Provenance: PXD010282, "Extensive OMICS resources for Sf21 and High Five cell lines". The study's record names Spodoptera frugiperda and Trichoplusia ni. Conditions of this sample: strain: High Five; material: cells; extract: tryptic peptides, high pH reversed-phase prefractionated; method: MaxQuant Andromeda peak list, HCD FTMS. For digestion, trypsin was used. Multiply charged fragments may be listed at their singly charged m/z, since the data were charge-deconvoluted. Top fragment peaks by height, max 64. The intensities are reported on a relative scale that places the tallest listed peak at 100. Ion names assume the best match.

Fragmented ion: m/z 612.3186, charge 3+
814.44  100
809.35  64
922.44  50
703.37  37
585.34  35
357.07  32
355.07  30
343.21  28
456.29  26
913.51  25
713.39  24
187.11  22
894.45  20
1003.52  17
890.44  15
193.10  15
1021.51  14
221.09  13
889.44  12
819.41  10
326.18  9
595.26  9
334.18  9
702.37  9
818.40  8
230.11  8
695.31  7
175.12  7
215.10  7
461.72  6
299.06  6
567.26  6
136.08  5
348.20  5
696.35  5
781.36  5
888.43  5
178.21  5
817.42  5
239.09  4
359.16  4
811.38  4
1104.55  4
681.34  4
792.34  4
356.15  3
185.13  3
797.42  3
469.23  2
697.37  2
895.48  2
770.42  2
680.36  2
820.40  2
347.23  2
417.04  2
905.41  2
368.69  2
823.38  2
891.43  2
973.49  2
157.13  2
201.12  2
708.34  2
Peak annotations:
y1: 175.12
y3: 343.21
y4: 456.29
y5: 585.34
y6: 713.39
y7: 814.44
y8: 913.51
b2: 215.10
b5: 567.26
b6: 695.31
b7: 809.35
b8: 922.44
b8 2+: 461.72
b9: 1021.51
y3-NH3: 326.18
y6-H2O 2+: 348.20
y7-NH3: 797.42
b7-NH3: 792.34
b8-NH3: 905.41
b10-H2O: 1104.55
a2: 187.11
a7: 781.36
a8: 894.45
internal VT: 201.12
internal TQ: 230.11
internal TQE: 359.16
Plausible peptides:
1. DVTNHQNIVTQELPAR | high, 99%
PTMs: none
Cleavages seen: 11 of 15
Source protein: Sphingomyelin phosphodiesterase 4 isoform X1 (LOC113506064, A0A7E5WV62)
Location: 706-721
Protein's organism: Trichoplusia ni